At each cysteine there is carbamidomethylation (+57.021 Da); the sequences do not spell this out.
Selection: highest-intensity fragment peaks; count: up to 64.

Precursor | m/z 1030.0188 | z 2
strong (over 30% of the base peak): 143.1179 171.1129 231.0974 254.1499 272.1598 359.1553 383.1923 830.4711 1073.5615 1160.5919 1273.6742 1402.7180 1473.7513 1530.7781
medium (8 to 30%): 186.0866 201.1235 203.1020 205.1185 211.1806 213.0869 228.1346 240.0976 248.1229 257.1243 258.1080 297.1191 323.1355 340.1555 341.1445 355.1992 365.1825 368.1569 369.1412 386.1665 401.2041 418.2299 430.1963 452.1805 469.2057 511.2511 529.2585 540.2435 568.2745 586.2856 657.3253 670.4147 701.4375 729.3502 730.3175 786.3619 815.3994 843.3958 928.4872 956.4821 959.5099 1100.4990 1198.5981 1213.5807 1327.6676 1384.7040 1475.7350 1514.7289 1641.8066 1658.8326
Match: AVTEQGAELSNEERNLLSV, near certain, 99%
Molecular formula: C85H143N25O34; Theoretical neutral mass: 2058.0229 Da; Precursor error: +0.1 ppm; Intensity explained: 77%; Bonds covered: 14 of 18; Protein: 14-3-3 protein theta (YWHAQ, P27348); Taxon: Homo sapiens
Identified fragments: a2 = 143.12; b2 = 171.11; QG internal = 186.09; VT internal = 201.12; TE-CO internal = 203.10; y2 = 205.12; TE-H2O internal = 213.09; NL internal = 228.13; TE internal = 231.10; EQ-H2O internal = 240.10; b3-H2O = 254.15; QGA internal = 257.12; EQ internal = 258.11; b3 = 272.16; TEQ-H2O internal = 341.14; TEQ internal = 359.16; b4-H2O = 383.19; EQGA internal = 386.17; b4 = 401.20; b5-H2O = 511.25; b5 = 529.26; b6-H2O = 568.27; b6 = 586.29; b7 = 657.33; y6 = 701.44; b8 = 786.36; y7 = 830.47; y8 = 959.51; y9 = 1073.56; y10 = 1160.59; y11 = 1273.67; y12-H2O = 1384.70; y12 = 1402.72; y13 = 1473.75; b14 = 1514.73; y14 = 1530.78; y15-NH3 = 1641.81; y15 = 1658.83

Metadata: The biological material was derived from Homo sapiens. Sample details: material: lung tissue; clinical group: lung squamous cell carcinoma tumor; method: label-free LC-MS/MS, Q Exactive, basic reversed-phase fractionation; fraction: bRPLC fraction 06. Frag. method: HCD.